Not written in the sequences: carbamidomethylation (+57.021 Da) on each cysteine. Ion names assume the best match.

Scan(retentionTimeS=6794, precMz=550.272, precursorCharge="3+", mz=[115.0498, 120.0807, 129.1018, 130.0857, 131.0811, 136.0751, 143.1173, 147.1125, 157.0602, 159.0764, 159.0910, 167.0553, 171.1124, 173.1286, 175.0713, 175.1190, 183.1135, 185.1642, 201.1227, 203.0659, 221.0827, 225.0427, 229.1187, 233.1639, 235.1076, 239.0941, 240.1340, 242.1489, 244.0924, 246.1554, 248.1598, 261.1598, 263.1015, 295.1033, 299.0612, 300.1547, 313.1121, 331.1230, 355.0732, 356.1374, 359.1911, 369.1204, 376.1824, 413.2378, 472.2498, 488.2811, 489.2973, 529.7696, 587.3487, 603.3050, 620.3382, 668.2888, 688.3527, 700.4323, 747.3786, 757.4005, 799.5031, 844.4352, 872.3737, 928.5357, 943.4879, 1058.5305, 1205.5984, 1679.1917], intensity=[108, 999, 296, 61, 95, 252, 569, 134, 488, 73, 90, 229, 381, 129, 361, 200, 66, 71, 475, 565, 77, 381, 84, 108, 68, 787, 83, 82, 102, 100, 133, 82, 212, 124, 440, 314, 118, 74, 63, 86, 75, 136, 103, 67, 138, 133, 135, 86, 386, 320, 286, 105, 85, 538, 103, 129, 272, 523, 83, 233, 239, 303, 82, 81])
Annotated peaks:
ion	m/z
y1	147.1125
y2	248.1598
y4	489.2973
y5	620.3382
y6	757.4005
y7	844.4352
y8	943.4879
y8^2	472.2498
y9	1058.5305
y9^2	529.7696
y10	1205.5984
y10^2	603.3050
y12^2	688.3527
b2	203.0659
b4	331.1230
y1-H2O	129.1018
y1-NH3	130.0857
y3-NH3	359.1911
b4-H2O	313.1121
a2	175.0713
int AGL	242.1489
int DAG	244.0924
int SHM	356.1374
Imm-F	120.0807
Candidates, best first: {"SDAGLFDVSHMLQTK": "99%"}
Mods: none; Chemical formula: C71H113N19O24S; Monoisotopic mass: 1647.7927 Da; Backbone bonds with an ion: 12 of 14; Observed mass: 1647.794 Da; Residues the ladder does not order: S1-D2, L12-Q13

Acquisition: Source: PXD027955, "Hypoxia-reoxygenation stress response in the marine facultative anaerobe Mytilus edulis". The analysed material came from Mytilus edulis. Cleavage enzyme: trypsin. The spectra were recorded on Q Exactive.